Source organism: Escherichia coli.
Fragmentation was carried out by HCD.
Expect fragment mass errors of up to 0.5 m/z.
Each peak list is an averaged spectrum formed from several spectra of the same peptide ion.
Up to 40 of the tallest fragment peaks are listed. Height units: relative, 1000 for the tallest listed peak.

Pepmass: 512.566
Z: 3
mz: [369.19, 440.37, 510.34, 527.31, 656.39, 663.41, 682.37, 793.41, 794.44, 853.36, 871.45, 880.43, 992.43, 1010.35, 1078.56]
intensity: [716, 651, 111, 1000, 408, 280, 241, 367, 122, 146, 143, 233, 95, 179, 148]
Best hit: Q[Gln->pyro-Glu]VSTHEQSESAHGR, probability 99%
Mods: cyclisation to pyroglutamate on Q1
Calculated monoisotopic mass: 1534.6760 Da
Intensity explained: 91%
Order not fixed by the main ion series: Q1-V2, S3-E6, H12-R14
Peak annotations: 527.31 y5, 369.19 y3, 440.37 y4, 656.39 y6, 793.41 b7, 663.41 y12^2, 880.43 b8, 1078.56 b10-18, 853.36 y8-18, 871.45 y8, 794.44 b7 iso1, 510.34 y5-17, 992.43 b9-17